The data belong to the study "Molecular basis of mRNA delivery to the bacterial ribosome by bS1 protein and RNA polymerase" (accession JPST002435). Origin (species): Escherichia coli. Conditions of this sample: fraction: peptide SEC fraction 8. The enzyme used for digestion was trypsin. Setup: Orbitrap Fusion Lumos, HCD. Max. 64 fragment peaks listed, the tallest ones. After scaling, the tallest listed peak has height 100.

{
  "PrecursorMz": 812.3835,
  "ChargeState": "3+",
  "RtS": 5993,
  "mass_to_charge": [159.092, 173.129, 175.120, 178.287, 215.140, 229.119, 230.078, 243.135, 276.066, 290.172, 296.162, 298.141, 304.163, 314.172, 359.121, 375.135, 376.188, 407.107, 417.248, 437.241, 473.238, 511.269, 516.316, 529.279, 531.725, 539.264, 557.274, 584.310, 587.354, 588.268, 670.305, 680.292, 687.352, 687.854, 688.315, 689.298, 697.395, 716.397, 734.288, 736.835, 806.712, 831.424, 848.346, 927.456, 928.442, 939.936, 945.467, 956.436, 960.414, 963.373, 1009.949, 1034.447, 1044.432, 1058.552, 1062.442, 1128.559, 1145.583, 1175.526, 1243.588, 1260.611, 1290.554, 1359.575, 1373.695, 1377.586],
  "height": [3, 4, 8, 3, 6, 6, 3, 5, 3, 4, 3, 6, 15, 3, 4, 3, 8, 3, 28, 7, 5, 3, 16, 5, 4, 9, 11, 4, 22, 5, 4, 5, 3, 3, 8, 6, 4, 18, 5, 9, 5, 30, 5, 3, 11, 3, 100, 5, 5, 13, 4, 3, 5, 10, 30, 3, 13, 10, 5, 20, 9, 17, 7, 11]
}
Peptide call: ELAGWMC[+57.0215]DVLDSINDEAVIER 99%
Modified residues: carbamidomethylation on C7
Chemical formula: C103H163N27O37S2
Explained intensity: 85%
Cleavages seen: 18 of 20
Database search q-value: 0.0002
Measured neutral mass: 2434.129 Da
Residues whose order the peaks leave open: E1-L2, G4-W5
Ions assigned: 945.47 = y8, 831.42 = y7, 1062.44 = b9, 417.25 = y3, 587.35 = y5, 1260.61 = y11, 716.40 = y6, 1359.58 = b12-18, 516.32 = y4, 304.16 = y2, 1145.58 = y10, 963.37 = b8, 1377.59 = b12, 557.27 = b5, 928.44 = y8-17, 1058.55 = y9, 1175.53 = b10, 1290.55 = b11, 539.26 = b5-18, 688.32 = b6, 175.12 = y1, 1373.70 = y12, 229.12 = internal LD, 215.14 = a2, 1243.59 = y11-17, 473.24 = y8^2, 243.14 = b2, 1044.43 = b9-18, 848.35 = b7, 529.28 = a5, 806.71 = p-17^3, 670.31 = b6-18, 359.12 = internal NDE, 939.94 = y16^2, 407.11 = internal MC[+57.0215]D, 159.09 = Imm-W, 927.46 = y8-18, 230.08 = internal ND, 687.85 = y12^2 isotope, 276.07 = internal C[+57.0215]D, 1128.56 = y10-17, 687.35 = y12^2, 296.16 = b3-18, 314.17 = b3, 1034.45 = a9, 375.14 = internal C[+57.0215]DV